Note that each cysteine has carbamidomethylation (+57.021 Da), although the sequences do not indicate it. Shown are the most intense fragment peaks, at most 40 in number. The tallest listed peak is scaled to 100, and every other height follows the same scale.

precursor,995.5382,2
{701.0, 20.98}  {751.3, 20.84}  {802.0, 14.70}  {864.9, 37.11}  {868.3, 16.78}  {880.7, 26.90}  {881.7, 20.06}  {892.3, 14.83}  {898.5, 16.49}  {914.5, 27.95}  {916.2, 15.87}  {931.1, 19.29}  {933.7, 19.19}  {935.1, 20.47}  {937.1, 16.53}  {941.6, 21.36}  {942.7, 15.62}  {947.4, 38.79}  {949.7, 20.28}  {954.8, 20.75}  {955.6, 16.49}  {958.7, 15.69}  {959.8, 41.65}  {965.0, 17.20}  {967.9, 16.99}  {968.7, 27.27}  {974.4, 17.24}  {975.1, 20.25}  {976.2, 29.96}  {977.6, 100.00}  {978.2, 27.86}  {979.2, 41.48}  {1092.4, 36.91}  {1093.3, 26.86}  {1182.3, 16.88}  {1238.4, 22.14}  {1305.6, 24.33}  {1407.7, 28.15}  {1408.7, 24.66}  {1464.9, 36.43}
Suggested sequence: LINEITDVLSTLTMALDK
Confidence: 60%
Fragment annotation:
{701.0, 20.98}[?]  {751.3, 20.84}[?]  {802.0, 14.70}[?]  {864.9, 37.11}[?]  {868.3, 16.78}[?]  {880.7, 26.90}[?]  {881.7, 20.06}[?]  {892.3, 14.83}[y8]  {898.5, 16.49}[b8]  {914.5, 27.95}[?]  {916.2, 15.87}[?]  {931.1, 19.29}[?]  {933.7, 19.19}[?]  {935.1, 20.47}[?]  {937.1, 16.53}[?]  {941.6, 21.36}[?]  {942.7, 15.62}[?]  {947.4, 38.79}[?]  {949.7, 20.28}[?]  {954.8, 20.75}[?]  {955.6, 16.49}[?]  {958.7, 15.69}[?]  {959.8, 41.65}[?]  {965.0, 17.20}[?]  {967.9, 16.99}[?]  {968.7, 27.27}[?]  {974.4, 17.24}[?]  {975.1, 20.25}[?]  {976.2, 29.96}[?]  {977.6, 100.00}[?]  {978.2, 27.86}[?]  {979.2, 41.48}[y9]  {1092.4, 36.91}[y10]  {1093.3, 26.86}[y10 iso1]  {1182.3, 16.88}[?]  {1238.4, 22.14}[?]  {1305.6, 24.33}[?]  {1407.7, 28.15}[y13]  {1408.7, 24.66}[y13 iso1]  {1464.9, 36.43}[?]

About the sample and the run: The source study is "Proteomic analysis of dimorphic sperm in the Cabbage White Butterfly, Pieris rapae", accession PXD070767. The analysed material came from Pieris rapae rapae. The study characterizes the sperm proteome of the Cabbage White butterfly, comparing fertilizing eupyrene sperm with anucleate apyrene sperm. Sperm morphs were separated by panning from wild-caught adult males, pooled three males per biological replicate (six per morph), and analyzed label-free with technical replicates. Sample details: health: wild-caught adult male. The protease used was trypsin. Setup: Orbitrap Fusion Lumos, CID. Fragment tolerance: 0.5 m/z.